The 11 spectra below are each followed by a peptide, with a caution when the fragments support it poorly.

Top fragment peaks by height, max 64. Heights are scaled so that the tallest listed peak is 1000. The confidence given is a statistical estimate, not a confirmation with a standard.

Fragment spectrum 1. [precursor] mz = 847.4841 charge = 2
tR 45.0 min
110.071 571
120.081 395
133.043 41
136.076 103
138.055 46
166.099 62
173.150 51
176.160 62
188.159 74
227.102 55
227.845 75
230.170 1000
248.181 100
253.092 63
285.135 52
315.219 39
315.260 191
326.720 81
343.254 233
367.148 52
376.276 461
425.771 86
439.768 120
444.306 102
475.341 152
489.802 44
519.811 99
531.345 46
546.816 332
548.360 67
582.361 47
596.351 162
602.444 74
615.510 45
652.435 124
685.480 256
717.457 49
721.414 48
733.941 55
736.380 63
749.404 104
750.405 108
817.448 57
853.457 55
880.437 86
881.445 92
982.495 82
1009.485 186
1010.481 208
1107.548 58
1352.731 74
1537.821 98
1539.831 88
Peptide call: (+229.16)-ITSW(+31.99)MEPIVK(+229.16)
Estimated probability: 85%
PTMs: a TMT 6/10/11-plex tag on the N-terminus, dioxidation on W4 and a TMT 6/10/11-plex tag on K10 | Formula: C72[13C]8H130N14[15N]2O21S | Precursor error: +0.6 ppm | Matched intensity: 43% | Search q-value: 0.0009 | Source protein: Phosphatidylethanolamine-binding protein 4 (PEBP4, Q96S96)
Interpreted peaks:
230.170	cleaved tag
315.260	a1
343.254	b1
376.276	y1
444.306	b2
475.341	y2
685.480	y4
749.404	b4
880.437	b5
881.445	b5 iso1
1009.485	b6
1010.481	b6 iso1

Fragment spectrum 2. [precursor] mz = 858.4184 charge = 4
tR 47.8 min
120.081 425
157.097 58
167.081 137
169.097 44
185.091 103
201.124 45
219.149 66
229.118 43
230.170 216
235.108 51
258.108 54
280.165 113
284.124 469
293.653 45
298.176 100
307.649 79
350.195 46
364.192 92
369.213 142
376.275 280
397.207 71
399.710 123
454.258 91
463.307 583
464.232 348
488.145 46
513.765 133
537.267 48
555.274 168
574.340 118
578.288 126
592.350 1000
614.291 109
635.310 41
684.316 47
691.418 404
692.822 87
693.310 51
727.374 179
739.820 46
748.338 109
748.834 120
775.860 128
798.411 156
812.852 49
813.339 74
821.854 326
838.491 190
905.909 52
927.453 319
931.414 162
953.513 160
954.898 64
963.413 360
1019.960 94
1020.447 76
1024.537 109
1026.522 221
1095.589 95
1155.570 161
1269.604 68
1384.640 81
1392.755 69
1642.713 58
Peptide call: (+229.16)-SHC(+57.02)IAEVENDE(-18.01)M(+15.99)PADLPSLAADFVESK(+229.16)
Estimated probability: 90%
PTMs: a TMT 6/10/11-plex tag on the N-terminus, carbamidomethylation on C3, dehydration on E11, oxidation on M12 and a TMT 6/10/11-plex tag on K27 | Formula: C142[13C]8H234N34[15N]2O51S2 | Precursor error: -0.9 ppm | Matched intensity: 91% | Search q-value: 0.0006 | Source protein: Albumin (ALB, P02768)
Interpreted peaks:
120.081	imm F
157.097	internal PS-28
167.081	internal PS-18
169.097	internal PA
185.091	internal PS
201.124	internal SL
229.118	internal EV
230.170	cleaved tag
258.108	internal AAD
280.165	internal LPS-18
284.124	internal PAD
298.176	internal LPS
307.649	b3^2+
364.192	b4^2+
369.213	internal PSLA
376.275	y1
397.207	internal PADL
399.710	b5^2+
454.258	b2
463.307	y2
464.232	b6^2+
488.145	internal NDE(-18.01)M(+15.99)
513.765	b7^2+
555.274	internal PSLAAD
574.340	y3-18
578.288	b8^2+
592.350	y3
614.291	b3
635.310	b9^2+
691.418	y4
692.822	b10^2+
727.374	b4
739.820	b11-17^2+
748.338	b11^2+
748.834	b11^2+ iso1
798.411	b5
812.852	b12-18^2+
813.339	b12-17^2+
821.854	b12^2+
838.491	y5
905.909	b14^2+
927.453	b6
953.513	y6
954.898	b15-17^2+
963.413	b15^2+
1019.960	b16^2+
1026.522	b7
1095.589	y8
1155.570	b8
1269.604	b9
1384.640	b10
1392.755	y11
1642.713	b12

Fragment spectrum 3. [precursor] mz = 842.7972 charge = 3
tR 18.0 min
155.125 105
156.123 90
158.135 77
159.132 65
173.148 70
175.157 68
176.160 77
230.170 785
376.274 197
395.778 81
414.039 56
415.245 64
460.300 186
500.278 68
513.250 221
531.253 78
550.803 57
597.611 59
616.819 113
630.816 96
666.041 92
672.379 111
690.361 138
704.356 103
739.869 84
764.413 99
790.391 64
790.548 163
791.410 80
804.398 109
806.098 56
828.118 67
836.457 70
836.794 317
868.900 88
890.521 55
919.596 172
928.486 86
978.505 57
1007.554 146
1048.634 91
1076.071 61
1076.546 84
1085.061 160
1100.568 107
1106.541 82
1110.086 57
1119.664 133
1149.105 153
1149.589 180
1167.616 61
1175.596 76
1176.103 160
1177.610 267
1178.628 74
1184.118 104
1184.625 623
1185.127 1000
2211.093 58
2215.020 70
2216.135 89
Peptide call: (+229.16)-AD(-18.01)DK(+229.16)ETC(+57.02)FAEEGK(+229.16)K(+229.16)
Estimated probability: 45%
Also possible: (+229.16)-ADD(-18.01)K(+229.16)ETC(+57.02)FAEEGK(+229.16)K(+229.16), 45%
Source protein: Albumin (ALB, P02768)
Interpreted peaks (top candidate):
230.170	cleaved tag
376.274	y1
395.778	y3^2+
460.300	y4^2+
500.278	b5^2+
513.250	b3
550.803	b6^2+
630.816	b7^2+
704.356	b8^2+
739.869	b9^2+
764.413	y9^2+
790.548	y3
804.398	b10^2+
836.794	precursor-18^3+
868.900	b11^2+
919.596	y4
1007.554	y11^2+
1048.634	y5
1076.071	b13^2+
1119.664	y6

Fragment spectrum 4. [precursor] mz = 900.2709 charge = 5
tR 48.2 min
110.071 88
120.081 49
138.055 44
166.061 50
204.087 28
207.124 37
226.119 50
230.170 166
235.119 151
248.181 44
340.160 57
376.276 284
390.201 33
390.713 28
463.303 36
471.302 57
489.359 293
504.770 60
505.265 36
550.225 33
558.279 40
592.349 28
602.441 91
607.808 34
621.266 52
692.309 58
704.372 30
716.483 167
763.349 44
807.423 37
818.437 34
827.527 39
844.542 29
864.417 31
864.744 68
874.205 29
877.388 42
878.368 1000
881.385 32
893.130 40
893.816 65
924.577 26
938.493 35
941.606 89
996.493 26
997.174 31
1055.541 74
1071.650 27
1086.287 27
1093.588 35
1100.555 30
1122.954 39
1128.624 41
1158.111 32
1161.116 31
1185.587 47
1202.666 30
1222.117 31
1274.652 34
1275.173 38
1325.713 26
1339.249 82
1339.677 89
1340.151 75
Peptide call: (+229.16)-C(+57.02)C(+57.02)AAADPHEC(+57.02)YAK(+229.16)VFDEFK(+229.16)PLVEEPQNLIK(+229.16) at M+2
Estimated probability: 99%
PTMs: a TMT 6/10/11-plex tag on the N-terminus, carbamidomethylation on C1, carbamidomethylation on C2, carbamidomethylation on C10, a TMT 6/10/11-plex tag on K13, a TMT 6/10/11-plex tag on K19 and a TMT 6/10/11-plex tag on K30 | Formula: C190[13C]16H320N44[15N]4O57S3 | Matched intensity: 67% | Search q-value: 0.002 | Source protein: Albumin (ALB, P02768)
Interpreted peaks:
110.071	imm H
120.081	imm F
207.124	internal PH-28
226.119	internal PQ
230.170	cleaved tag
235.119	internal PH
340.160	internal PQN
376.276	y1
390.201	b1
471.302	y6^2+
489.359	y2
550.225	b2
602.441	y3
621.266	b3
692.309	b4
716.483	y4
763.349	b5
827.527	y5-17
844.542	y5
877.388	b18^3+
878.368	b6
924.577	y6-17
941.606	y6
996.493	b19^3+
1071.650	y14^2+
1128.624	y22^3+
1185.587	b24^3+
1202.666	y16^2+

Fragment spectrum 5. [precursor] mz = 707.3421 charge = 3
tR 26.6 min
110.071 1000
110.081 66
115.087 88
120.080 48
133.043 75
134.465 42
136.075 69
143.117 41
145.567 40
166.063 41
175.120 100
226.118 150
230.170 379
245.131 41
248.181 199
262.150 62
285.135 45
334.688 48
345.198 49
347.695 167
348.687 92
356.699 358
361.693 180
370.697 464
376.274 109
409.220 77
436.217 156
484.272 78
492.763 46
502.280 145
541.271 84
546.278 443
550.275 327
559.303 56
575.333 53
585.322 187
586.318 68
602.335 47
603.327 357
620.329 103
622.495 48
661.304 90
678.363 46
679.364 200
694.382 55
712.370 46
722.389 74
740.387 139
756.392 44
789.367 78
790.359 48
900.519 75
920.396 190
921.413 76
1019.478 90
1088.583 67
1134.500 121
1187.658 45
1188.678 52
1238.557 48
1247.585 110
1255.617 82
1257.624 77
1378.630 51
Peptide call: (+229.16)-QQTH(+15.99)MLDVMQDHFSR at M+2
Estimated probability: 99%
PTMs: a TMT 6/10/11-plex tag on the N-terminus and oxidation on H4 | Formula: C86[13C]4H141N26[15N]O28S2 | Matched intensity: 54% | Source protein: Clusterin (CLU, P10909)
Interpreted peaks:
110.071	imm H
120.080	imm F
175.120	y1
230.170	cleaved tag
245.131	internal ML
262.150	y2
285.135	internal HF
361.693	b4-18^2+
370.697	b4^2+
409.220	y3
436.217	b5^2+
492.763	b6^2+
541.271	b7-18^2+
546.278	y4
550.275	b7^2+
661.304	y5
722.389	b4-18
740.387	b4
789.367	y6
920.396	y7
1019.478	y8
1134.500	y9
1247.585	y10
1378.630	y11

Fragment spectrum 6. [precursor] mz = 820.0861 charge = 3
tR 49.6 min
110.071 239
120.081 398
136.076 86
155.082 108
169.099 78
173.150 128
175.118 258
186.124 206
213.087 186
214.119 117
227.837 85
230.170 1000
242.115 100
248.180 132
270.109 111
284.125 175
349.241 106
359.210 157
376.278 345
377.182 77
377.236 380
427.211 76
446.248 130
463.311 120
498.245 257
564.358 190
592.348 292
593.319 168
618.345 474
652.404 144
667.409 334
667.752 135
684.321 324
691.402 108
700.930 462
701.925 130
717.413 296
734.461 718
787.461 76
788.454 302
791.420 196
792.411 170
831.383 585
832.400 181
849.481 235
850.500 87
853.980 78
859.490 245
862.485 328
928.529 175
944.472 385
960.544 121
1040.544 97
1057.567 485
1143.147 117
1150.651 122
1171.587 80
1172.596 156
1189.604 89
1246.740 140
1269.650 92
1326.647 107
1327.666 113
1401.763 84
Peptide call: (+229.16)-FP(+15.99)QVAATGDGPDIIFWAHDR
Estimated probability: 75%
Interpreted peaks:
110.071	imm H
120.081	imm F
155.082	internal GP
175.118	y1
213.087	internal PD
214.119	internal P(+15.99)Q-28
230.170	cleaved tag
242.115	internal P(+15.99)Q
270.109	internal DGP
349.241	a1
377.236	b1
427.211	y3
498.245	y4
618.345	b3
684.321	y5
717.413	b4
788.454	b5
831.383	y6
859.490	b6
944.472	y7
960.544	b7
1040.544	y8-17
1057.567	y8
1171.587	b10-18
1172.596	y9
1189.604	b10
1269.650	y10
1326.647	y11

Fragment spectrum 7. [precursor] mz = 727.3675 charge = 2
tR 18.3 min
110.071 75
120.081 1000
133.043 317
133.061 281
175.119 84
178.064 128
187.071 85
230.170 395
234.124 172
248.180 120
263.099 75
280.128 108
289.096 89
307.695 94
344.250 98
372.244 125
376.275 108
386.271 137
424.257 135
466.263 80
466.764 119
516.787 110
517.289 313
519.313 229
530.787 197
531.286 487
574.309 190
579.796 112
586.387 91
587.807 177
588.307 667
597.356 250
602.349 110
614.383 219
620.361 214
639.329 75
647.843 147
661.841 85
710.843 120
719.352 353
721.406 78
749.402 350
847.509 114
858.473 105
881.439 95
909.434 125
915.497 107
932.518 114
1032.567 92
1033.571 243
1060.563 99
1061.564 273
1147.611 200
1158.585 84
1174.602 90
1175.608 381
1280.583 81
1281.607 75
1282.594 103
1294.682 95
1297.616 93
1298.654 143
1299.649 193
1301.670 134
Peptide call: (+229.16)-RVEPYGENFN
Estimated probability: 99%
PTMs: a TMT 6/10/11-plex tag on the N-terminus | Formula: C62[13C]4H97N16[15N]O20 | Precursor error: +0.3 ppm | Matched intensity: 29% | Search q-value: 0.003 | Source protein: Apolipoprotein A-IV (APOA4, P06727)
Interpreted peaks:
120.081	imm F
133.061	y1
230.170	cleaved tag
263.099	y2-17
280.128	y2
386.271	b1
466.263	b6^2+
530.787	b7^2+
586.387	a3
587.807	b8^2+
597.356	b3-17
614.383	b3
1032.567	a7
1060.563	b7
1174.602	b8

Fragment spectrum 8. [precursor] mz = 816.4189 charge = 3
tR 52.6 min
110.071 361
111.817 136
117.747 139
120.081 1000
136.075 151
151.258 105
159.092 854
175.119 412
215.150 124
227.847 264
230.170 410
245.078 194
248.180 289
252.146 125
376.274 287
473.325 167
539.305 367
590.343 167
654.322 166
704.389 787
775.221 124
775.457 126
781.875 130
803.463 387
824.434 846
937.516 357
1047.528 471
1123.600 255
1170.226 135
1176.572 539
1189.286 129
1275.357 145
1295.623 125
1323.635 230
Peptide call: (+229.16)-VGFGNVEDEFWLGLDNIHR at M+1
Estimated probability: 99%
PTMs: a TMT 6/10/11-plex tag on the N-terminus | Formula: C109[13C]4H165N28[15N]O32 | Matched intensity: 74% | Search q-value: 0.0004 | Source protein: Tenascin-R (TNR, Q92752)
Interpreted peaks:
110.071	imm H
120.081	imm F
159.092	imm W
175.119	y1
230.170	cleaved tag
245.078	internal ED
539.305	y4
590.343	b4
654.322	y5
704.389	b5
803.463	b6
824.434	y7
937.516	y8
1047.528	b8
1123.600	y9
1176.572	b9
1323.635	b10

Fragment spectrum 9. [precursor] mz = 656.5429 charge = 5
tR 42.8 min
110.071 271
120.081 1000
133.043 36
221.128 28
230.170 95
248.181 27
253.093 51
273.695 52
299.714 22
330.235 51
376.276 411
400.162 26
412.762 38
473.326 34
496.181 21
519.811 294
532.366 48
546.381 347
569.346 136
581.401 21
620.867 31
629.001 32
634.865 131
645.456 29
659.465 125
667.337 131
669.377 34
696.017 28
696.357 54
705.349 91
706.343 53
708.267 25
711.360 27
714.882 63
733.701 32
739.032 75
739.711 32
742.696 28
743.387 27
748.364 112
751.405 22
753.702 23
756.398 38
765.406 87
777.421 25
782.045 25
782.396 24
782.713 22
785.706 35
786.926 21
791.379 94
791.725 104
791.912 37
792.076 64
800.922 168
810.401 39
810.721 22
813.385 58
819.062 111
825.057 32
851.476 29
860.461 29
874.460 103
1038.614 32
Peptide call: (+229.16)-LVRPEVDVMC(+57.02)TAFHDNEETFLK(+42.01)K(+229.16)
Estimated probability: 90%
PTMs: a TMT 6/10/11-plex tag on the N-terminus, carbamidomethylation on C10, acetylation on K22 and a TMT 6/10/11-plex tag on K23 | Formula: C140[13C]8H234N34[15N]2O43S2 | Precursor error: -3.0 ppm | Matched intensity: 79% | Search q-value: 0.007 | Source protein: Albumin (ALB, P02768)
Interpreted peaks:
110.071	imm H
120.081	imm F
133.043	imm C(cam)
230.170	cleaved tag
253.093	internal HD
273.695	y2^2+
299.714	b3^2+
330.235	y3^2+
376.276	y1
400.162	internal FHD
412.762	b5^2+
496.181	internal HDNE
519.811	b7^2+
546.381	y2
569.346	b8^2+
581.401	b3-17
629.001	b14^3+
634.865	b9^2+
659.465	y3
667.337	b15^3+
705.349	b16^3+
714.882	b10^2+
748.364	b17^3+
756.398	b11-18^2+
765.406	b11^2+
791.379	b18^3+
791.912	b12-18^2+
800.922	b12^2+
819.062	y18^3+
825.057	b19^3+
874.460	b13^2+
1038.614	b7

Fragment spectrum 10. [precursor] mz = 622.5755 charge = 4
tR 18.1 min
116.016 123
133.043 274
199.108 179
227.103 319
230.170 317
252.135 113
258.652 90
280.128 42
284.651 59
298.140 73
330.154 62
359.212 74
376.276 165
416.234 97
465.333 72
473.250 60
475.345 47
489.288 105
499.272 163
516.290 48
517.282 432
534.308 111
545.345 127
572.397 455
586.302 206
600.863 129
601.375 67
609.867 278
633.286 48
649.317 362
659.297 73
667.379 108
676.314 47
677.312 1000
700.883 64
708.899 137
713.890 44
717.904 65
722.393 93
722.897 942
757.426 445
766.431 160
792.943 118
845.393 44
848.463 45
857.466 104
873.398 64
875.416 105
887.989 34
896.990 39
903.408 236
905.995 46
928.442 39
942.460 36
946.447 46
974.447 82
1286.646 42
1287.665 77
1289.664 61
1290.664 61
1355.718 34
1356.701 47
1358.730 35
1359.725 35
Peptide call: (+229.16)-EGTC(+57.02)PEAPT(-18.01)DEC(+57.02)K(+229.16)PVK(+229.16)
Estimated probability: 80%
Also possible: (+229.16)-EGTC(+57.02)PEAPTDE(-18.01)C(+57.02)K(+229.16)PVK(+229.16), 5%; (+229.16)-EGTC(+57.02)PEAPTD(-18.01)EC(+57.02)K(+229.16)PVK(+229.16), 5%
Source protein: Serotransferrin (TF, P02787)
Interpreted peaks (top candidate):
133.043	imm C(cam)
199.108	internal PE-28
227.103	internal PE
230.170	cleaved tag
252.135	internal APT(-18.01)
280.128	internal PEA-18
298.140	internal PEA
359.212	b1
376.276	y1
416.234	b2
465.333	y4^2+
475.345	y2
489.288	a3
499.272	b3-18
517.282	b3
545.345	y5^2+
572.397	y3
600.863	y6-18^2+
609.867	y6^2+
649.317	a4
659.297	b4-18
667.379	y7^2+
677.312	b4
708.899	y8^2+
757.426	y9^2+
792.943	y10^2+
848.463	y11-18^2+
857.466	y11^2+
875.416	a6
896.990	y12-18^2+
903.408	b6
905.995	y12^2+
942.460	internal PT(-18.01)DEC(+57.02)K(+229.16)
946.447	a7
974.447	b7

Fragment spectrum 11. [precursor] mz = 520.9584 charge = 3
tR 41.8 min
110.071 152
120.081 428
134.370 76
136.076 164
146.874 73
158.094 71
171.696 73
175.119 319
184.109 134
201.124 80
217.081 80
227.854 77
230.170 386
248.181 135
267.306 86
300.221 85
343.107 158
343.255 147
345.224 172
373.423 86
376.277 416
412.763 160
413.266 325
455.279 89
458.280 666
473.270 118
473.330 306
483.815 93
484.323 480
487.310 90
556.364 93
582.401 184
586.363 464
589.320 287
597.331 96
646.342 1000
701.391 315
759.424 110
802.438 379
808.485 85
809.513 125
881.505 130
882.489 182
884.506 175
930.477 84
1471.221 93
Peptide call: (+229.16)-LN(+0.98)MGITDLQGLR
Estimated probability: 99%
PTMs: a TMT 6/10/11-plex tag on the N-terminus and deamidation on N2 | Formula: C64[13C]4H118N17[15N]O21S | Precursor error: -0.7 ppm | Matched intensity: 46% | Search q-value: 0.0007
Interpreted peaks:
158.094	y1-17
175.119	y1
217.081	internal TD
230.170	cleaved tag
343.255	b1
345.224	y3
458.280	b2
586.363	y5
589.320	b3
646.342	b4
701.391	y6
759.424	b5
802.438	y7

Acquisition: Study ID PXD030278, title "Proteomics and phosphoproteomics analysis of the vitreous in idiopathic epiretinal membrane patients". Organism(s): Homo sapiens. Experimental condition: material: vitreous humor. Digestion protease: trypsin. Data were collected with HCD fragmentation on Orbitrap Exploris 480.